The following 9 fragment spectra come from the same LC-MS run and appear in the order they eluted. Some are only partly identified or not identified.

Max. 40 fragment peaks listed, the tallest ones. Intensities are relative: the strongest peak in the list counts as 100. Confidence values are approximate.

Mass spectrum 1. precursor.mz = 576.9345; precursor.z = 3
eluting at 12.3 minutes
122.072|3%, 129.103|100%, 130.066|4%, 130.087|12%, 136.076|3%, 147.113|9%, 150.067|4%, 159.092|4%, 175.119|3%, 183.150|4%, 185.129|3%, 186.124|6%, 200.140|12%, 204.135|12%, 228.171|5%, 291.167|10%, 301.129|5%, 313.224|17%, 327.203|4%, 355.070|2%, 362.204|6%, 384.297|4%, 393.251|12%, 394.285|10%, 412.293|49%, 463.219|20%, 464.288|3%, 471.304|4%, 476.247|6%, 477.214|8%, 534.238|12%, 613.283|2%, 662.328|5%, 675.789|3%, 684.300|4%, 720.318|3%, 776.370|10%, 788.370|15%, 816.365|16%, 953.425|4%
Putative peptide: GATERD(-h2o)GFHNWNASGK
ID confidence: weak, 50%
Not ruled out: GAT(-h2o)ERDGFHNWNASGK - very weak, 25%; GATE(-h2o)RDGFHNWNASGK - very weak, 10%
Assigned peaks for the leading candidate:
122.072|3% = ?, 129.103|100% = y1-H2O, 130.066|4% = ?, 130.087|12% = y1-NH3, 136.076|3% = ?, 147.113|9% = y1, 150.067|4% = ?, 159.092|4% = Imm-W, 175.119|3% = ?, 183.150|4% = ?, 185.129|3% = ?, 186.124|6% = y2-H2O, 200.140|12% = ?, 204.135|12% = y2, 228.171|5% = ?, 291.167|10% = y3, 301.129|5% = ?, 313.224|17% = ?, 327.203|4% = ?, 355.070|2% = ?, 362.204|6% = y4, 384.297|4% = ?, 393.251|12% = ?, 394.285|10% = ?, 412.293|49% = ?, 463.219|20% = ?, 464.288|3% = ?, 471.304|4% = ?, 476.247|6% = y5, 477.214|8% = b9(2+), 534.238|12% = b10(2+), 613.283|2% = ?, 662.328|5% = y6, 675.789|3% = b12-NH3(2+), 684.300|4% = b12(2+), 720.318|3% = ?, 776.370|10% = y7, 788.370|15% = a8, 816.365|16% = b8, 953.425|4% = b9

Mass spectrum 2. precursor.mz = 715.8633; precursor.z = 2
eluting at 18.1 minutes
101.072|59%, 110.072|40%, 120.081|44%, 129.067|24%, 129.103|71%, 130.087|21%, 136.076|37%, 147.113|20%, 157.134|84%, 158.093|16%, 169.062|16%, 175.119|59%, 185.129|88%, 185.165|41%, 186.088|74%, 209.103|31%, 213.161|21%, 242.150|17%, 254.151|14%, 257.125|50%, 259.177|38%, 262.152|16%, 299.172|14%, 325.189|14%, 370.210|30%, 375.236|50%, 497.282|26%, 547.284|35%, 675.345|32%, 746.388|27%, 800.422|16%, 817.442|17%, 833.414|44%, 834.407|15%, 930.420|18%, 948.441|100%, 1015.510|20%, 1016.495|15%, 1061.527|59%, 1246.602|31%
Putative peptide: LAGQLS(fo)SAQGDLSR
ID confidence: strong, 90%
Not ruled out: n/a
Monoisotopic mass: 1429.7161 Da
Precursor mass error: -2.8 ppm
Residues whose order the peaks leave open: L1-A2, G10-D11
Assigned peaks:
101.072|59% = Imm-Q, 110.072|40% = ?, 120.081|44% = ?, 129.067|24% = int AG, 129.103|71% = ?, 130.087|21% = ?, 136.076|37% = ?, 147.113|20% = ?, 157.134|84% = a2, 158.093|16% = y1-NH3, 169.062|16% = ?, 175.119|59% = y1, 185.129|88% = b2, 185.165|41% = ?, 186.088|74% = int GQ, 209.103|31% = ?, 213.161|21% = ?, 242.150|17% = b3, 254.151|14% = ?, 257.125|50% = int AGQ, 259.177|38% = ?, 262.152|16% = y2, 299.172|14% = int GQL, 325.189|14% = ?, 370.210|30% = b4, 375.236|50% = y3, 497.282|26% = ?, 547.284|35% = y5, 675.345|32% = y6, 746.388|27% = y7, 800.422|16% = ?, 817.442|17% = ?, 833.414|44% = y8, 834.407|15% = ?, 930.420|18% = ?, 948.441|100% = y9, 1015.510|20% = ?, 1016.495|15% = ?, 1061.527|59% = y10, 1246.602|31% = y12

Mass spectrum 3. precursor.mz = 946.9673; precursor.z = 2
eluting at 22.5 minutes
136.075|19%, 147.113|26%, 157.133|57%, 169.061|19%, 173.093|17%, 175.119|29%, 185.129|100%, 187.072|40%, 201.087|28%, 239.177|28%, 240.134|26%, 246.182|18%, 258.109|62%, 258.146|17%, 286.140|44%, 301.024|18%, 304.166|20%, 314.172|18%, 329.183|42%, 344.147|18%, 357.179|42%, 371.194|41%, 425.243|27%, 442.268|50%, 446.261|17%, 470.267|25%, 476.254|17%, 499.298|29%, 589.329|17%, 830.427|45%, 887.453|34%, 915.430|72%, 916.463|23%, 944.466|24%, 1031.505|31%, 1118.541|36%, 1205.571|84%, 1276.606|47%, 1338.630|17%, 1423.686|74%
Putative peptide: LAEGVFASSSGGPGTEAT(fo)VK
ID confidence: strong, 85%
Not ruled out: n/a
Monoisotopic mass: 1891.9163 Da
Precursor mass error: +2.0 ppm
Residues whose order the peaks leave open: L1-A2, P13-E16, A17-T18
Assigned peaks:
136.075|19% = ?, 147.113|26% = y1, 157.133|57% = a2, 169.061|19% = int EG-H2O, 173.093|17% = int AE-CO, 175.119|29% = ?, 185.129|100% = b2, 187.072|40% = int EG, 201.087|28% = int AE, 239.177|28% = ?, 240.134|26% = ?, 246.182|18% = y2, 258.109|62% = int AEG, 258.146|17% = ?, 286.140|44% = int EGV, 301.024|18% = ?, 304.166|20% = int GVF, 314.172|18% = b3, 329.183|42% = ?, 344.147|18% = ?, 357.179|42% = int AEGV, 371.194|41% = b4, 425.243|27% = ?, 442.268|50% = a5, 446.261|17% = y4, 470.267|25% = b5, 476.254|17% = ?, 499.298|29% = ?, 589.329|17% = ?, 830.427|45% = y8, 887.453|34% = y9, 915.430|72% = ?, 916.463|23% = ?, 944.466|24% = y10, 1031.505|31% = y11, 1118.541|36% = y12, 1205.571|84% = y13, 1276.606|47% = y14, 1338.630|17% = ?, 1423.686|74% = y15

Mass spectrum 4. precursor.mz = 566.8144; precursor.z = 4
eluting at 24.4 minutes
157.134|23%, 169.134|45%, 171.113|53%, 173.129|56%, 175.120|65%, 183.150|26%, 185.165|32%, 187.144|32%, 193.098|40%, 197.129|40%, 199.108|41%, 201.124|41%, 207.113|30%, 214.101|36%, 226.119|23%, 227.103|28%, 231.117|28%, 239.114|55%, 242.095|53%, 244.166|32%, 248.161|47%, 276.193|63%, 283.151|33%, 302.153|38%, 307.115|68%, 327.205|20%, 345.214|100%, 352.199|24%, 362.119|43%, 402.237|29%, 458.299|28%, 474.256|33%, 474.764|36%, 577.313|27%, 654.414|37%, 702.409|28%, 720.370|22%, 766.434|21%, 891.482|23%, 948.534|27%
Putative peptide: THLK(cam)GPTGVVIGYDDPVLPTK
ID confidence: very weak, 35%
Not ruled out: n/a
Assigned peaks:
157.134|23% = ?, 169.134|45% = ?, 171.113|53% = ?, 173.129|56% = ?, 175.120|65% = ?, 183.150|26% = ?, 185.165|32% = ?, 187.144|32% = ?, 193.098|40% = ?, 197.129|40% = ?, 199.108|41% = ?, 201.124|41% = ?, 207.113|30% = ?, 214.101|36% = ?, 226.119|23% = ?, 227.103|28% = ?, 231.117|28% = ?, 239.114|55% = b2, 242.095|53% = ?, 244.166|32% = ?, 248.161|47% = y2, 276.193|63% = ?, 283.151|33% = ?, 302.153|38% = ?, 307.115|68% = ?, 327.205|20% = y3-H2O, 345.214|100% = y3, 352.199|24% = b3, 362.119|43% = ?, 402.237|29% = ?, 458.299|28% = y4, 474.256|33% = ?, 474.764|36% = b9(2+), 577.313|27% = b5-NH3, 654.414|37% = y6, 702.409|28% = ?, 720.370|22% = ?, 766.434|21% = ?, 891.482|23% = ?, 948.534|27% = b9

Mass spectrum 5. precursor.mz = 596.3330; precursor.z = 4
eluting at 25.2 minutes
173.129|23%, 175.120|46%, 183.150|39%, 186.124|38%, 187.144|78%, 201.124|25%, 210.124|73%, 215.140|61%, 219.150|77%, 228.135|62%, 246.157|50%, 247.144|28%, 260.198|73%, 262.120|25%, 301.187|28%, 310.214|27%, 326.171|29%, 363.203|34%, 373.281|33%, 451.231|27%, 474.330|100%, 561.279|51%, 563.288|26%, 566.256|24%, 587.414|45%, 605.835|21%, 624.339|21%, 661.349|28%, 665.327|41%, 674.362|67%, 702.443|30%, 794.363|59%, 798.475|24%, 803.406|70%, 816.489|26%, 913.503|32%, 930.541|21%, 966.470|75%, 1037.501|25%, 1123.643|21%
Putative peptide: VFKNSK(cam)YNSLTINNDITLLK
ID confidence: very weak, 15%
Not ruled out: VFK(cam)NSKYNSLTINNDITLLK - very weak, 15%; (cam)-VFKNSKYNSLTINNDITLLK - very weak, 10%
Assigned peaks for the leading candidate:
173.129|23% = ?, 175.120|46% = ?, 183.150|39% = ?, 186.124|38% = ?, 187.144|78% = y3(2+), 201.124|25% = ?, 210.124|73% = ?, 215.140|61% = ?, 219.150|77% = a2, 228.135|62% = ?, 246.157|50% = ?, 247.144|28% = b2, 260.198|73% = y2, 262.120|25% = ?, 301.187|28% = ?, 310.214|27% = ?, 326.171|29% = ?, 363.203|34% = ?, 373.281|33% = y3, 451.231|27% = ?, 474.330|100% = y4, 561.279|51% = ?, 563.288|26% = b9(2+), 566.256|24% = ?, 587.414|45% = y5, 605.835|21% = ?, 624.339|21% = ?, 661.349|28% = b11-H2O(2+), 665.327|41% = ?, 674.362|67% = ?, 702.443|30% = y6, 794.363|59% = ?, 798.475|24% = y7-H2O, 803.406|70% = ?, 816.489|26% = y7, 913.503|32% = y8-NH3, 930.541|21% = ?, 966.470|75% = ?, 1037.501|25% = ?, 1123.643|21% = ?

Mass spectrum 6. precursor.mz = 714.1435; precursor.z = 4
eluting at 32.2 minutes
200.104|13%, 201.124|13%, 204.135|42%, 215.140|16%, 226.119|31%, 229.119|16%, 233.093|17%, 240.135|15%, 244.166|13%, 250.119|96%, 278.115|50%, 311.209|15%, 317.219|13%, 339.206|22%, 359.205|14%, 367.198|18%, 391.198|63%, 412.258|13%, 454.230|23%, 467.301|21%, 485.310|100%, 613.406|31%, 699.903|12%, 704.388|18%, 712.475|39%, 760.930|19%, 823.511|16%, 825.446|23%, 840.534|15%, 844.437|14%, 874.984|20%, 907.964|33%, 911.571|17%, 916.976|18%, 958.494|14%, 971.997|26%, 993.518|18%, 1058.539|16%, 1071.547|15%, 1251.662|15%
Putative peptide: DRLTINMVDRVLFD(-h2o)SGQAQVKPAGLK
ID confidence: very weak, 25%
Not ruled out: DRLTINMVDRVLFDS(-h2o)GQAQVKPAGLK - very weak, 5%
Assigned peaks for the leading candidate:
200.104|13% = ?, 201.124|13% = ?, 204.135|42% = ?, 215.140|16% = ?, 226.119|31% = int PAG, 229.119|16% = ?, 233.093|17% = ?, 240.135|15% = ?, 244.166|13% = ?, 250.119|96% = ?, 278.115|50% = ?, 311.209|15% = ?, 317.219|13% = y3, 339.206|22% = int PAGL, 359.205|14% = ?, 367.198|18% = ?, 391.198|63% = ?, 412.258|13% = y8-NH3(2+), 454.230|23% = ?, 467.301|21% = ?, 485.310|100% = y5, 613.406|31% = y6, 699.903|12% = ?, 704.388|18% = ?, 712.475|39% = y7, 760.930|19% = ?, 823.511|16% = y8-NH3, 825.446|23% = ?, 840.534|15% = y8, 844.437|14% = b7, 874.984|20% = ?, 907.964|33% = b16(2+), 911.571|17% = y9, 916.976|18% = ?, 958.494|14% = ?, 971.997|26% = b17(2+), 993.518|18% = ?, 1058.539|16% = b9, 1071.547|15% = b19(2+), 1251.662|15% = ?

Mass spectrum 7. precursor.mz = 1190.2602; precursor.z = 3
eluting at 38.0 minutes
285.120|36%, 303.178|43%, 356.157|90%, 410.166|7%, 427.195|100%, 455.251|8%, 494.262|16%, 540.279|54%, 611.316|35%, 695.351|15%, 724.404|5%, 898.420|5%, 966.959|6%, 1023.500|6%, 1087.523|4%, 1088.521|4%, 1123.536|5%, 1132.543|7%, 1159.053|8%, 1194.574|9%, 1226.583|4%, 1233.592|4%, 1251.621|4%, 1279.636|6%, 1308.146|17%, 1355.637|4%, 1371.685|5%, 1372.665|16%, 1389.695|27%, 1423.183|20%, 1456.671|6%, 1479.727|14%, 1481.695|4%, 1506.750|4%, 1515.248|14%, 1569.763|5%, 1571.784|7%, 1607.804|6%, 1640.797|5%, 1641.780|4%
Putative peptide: (fo)-AANAALALTEGGLAAAEIHGYADTRPVMANTTDAGR
ID confidence: strong, 90%
Not ruled out: n/a
Monoisotopic mass: 3567.7376 Da
Precursor mass error: +5.9 ppm
Residues whose order the peaks leave open: A1-N3, G12-L13, A16-E17, G20-D23, T24-R25, P26-D33, A34-R36
Assigned peaks:
285.120|36% = b3, 303.178|43% = y3, 356.157|90% = b4, 410.166|7% = b5-NH3, 427.195|100% = b5, 455.251|8% = ?, 494.262|16% = ?, 540.279|54% = b6, 611.316|35% = b7, 695.351|15% = y13(2+), 724.404|5% = b8, 898.420|5% = y17(2+), 966.959|6% = y18(2+), 1023.500|6% = y19(2+), 1087.523|4% = ?, 1088.521|4% = ?, 1123.536|5% = y21(2+), 1132.543|7% = y11, 1159.053|8% = y22(2+), 1194.574|9% = y23(2+), 1226.583|4% = ?, 1233.592|4% = ?, 1251.621|4% = ?, 1279.636|6% = y25(2+), 1308.146|17% = y26(2+), 1355.637|4% = ?, 1371.685|5% = y13-H2O, 1372.665|16% = y27(2+), 1389.695|27% = y13, 1423.183|20% = y28(2+), 1456.671|6% = ?, 1479.727|14% = y29(2+), 1481.695|4% = ?, 1506.750|4% = b17-NH3, 1515.248|14% = y30(2+), 1569.763|5% = ?, 1571.784|7% = y31(2+), 1607.804|6% = ?, 1640.797|5% = ?, 1641.780|4% = ?

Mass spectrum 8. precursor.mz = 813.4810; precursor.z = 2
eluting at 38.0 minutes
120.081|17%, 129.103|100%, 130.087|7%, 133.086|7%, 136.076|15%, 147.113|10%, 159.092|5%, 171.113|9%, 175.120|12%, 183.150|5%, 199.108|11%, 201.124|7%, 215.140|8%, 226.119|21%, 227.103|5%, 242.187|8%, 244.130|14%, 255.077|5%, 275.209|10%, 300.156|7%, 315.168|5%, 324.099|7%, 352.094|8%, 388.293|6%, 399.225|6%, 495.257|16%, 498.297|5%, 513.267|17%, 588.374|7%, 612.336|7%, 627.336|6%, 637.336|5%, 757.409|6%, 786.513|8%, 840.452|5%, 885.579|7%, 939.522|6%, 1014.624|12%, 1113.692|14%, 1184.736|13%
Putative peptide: (fo)-GIDKAVEVVVAELKK
ID confidence: strong, 85%
Not ruled out: n/a
Monoisotopic mass: 1624.9400 Da
Precursor mass error: +4.6 ppm
Residues whose order the peaks leave open: G1-I2, D3-K4, A11-E12
Assigned peaks:
120.081|17% = ?, 129.103|100% = y1-H2O, 130.087|7% = y1-NH3, 133.086|7% = ?, 136.076|15% = ?, 147.113|10% = y1, 159.092|5% = ?, 171.113|9% = a2, 175.120|12% = ?, 183.150|5% = ?, 199.108|11% = b2, 201.124|7% = ?, 215.140|8% = ?, 226.119|21% = ?, 227.103|5% = ?, 242.187|8% = ?, 244.130|14% = ?, 255.077|5% = ?, 275.209|10% = y2, 300.156|7% = int AVE, 315.168|5% = int DKA, 324.099|7% = ?, 352.094|8% = ?, 388.293|6% = y3, 399.225|6% = int AVEV, 495.257|16% = b5-H2O, 498.297|5% = ?, 513.267|17% = b5, 588.374|7% = y5, 612.336|7% = b6, 627.336|6% = ?, 637.336|5% = ?, 757.409|6% = ?, 786.513|8% = y7, 840.452|5% = b8, 885.579|7% = y8, 939.522|6% = b9, 1014.624|12% = y9, 1113.692|14% = y10, 1184.736|13% = y11

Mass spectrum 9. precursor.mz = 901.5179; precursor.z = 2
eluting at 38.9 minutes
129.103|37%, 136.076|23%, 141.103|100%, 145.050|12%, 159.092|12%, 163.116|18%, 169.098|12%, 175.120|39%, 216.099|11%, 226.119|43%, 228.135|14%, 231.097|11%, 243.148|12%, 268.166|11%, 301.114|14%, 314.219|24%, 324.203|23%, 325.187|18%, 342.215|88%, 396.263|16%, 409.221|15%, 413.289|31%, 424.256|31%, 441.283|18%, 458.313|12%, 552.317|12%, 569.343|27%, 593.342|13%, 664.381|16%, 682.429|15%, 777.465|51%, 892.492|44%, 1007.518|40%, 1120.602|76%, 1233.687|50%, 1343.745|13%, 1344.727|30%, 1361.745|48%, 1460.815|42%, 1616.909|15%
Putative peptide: (cam)-KGVVQILDDLAALAYR
ID confidence: strong, 85%
Not ruled out: n/a
Monoisotopic mass: 1801.0098 Da
Precursor mass error: +6.4 ppm
Residues whose order the peaks leave open: A12-L13, A14-Y15
Assigned peaks:
129.103|37% = ?, 136.076|23% = Imm-Y, 141.103|100% = ?, 145.050|12% = ?, 159.092|12% = ?, 163.116|18% = ?, 169.098|12% = ?, 175.120|39% = y1, 216.099|11% = ?, 226.119|43% = b2-NH3, 228.135|14% = int VQ, 231.097|11% = ?, 243.148|12% = b2, 268.166|11% = ?, 301.114|14% = ?, 314.219|24% = a3, 324.203|23% = b3-H2O, 325.187|18% = b3-NH3, 342.215|88% = b3, 396.263|16% = ?, 409.221|15% = y3, 413.289|31% = a4, 424.256|31% = b4-NH3, 441.283|18% = b4, 458.313|12% = ?, 552.317|12% = b5-NH3, 569.343|27% = b5, 593.342|13% = y5, 664.381|16% = y6, 682.429|15% = b6, 777.465|51% = y7, 892.492|44% = y8, 1007.518|40% = y9, 1120.602|76% = y10, 1233.687|50% = y11, 1343.745|13% = y12-H2O, 1344.727|30% = y12-NH3, 1361.745|48% = y12, 1460.815|42% = y13, 1616.909|15% = y15

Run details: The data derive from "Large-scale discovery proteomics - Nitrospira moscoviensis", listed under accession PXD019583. The sample under study is from Nitrospira moscoviensis. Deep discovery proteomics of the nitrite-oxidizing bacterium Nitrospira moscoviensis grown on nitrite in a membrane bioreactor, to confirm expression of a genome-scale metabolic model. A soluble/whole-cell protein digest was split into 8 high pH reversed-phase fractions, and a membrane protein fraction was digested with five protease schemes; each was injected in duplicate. Proteins were cut into peptides with trypsin. Data were collected on Q Exactive.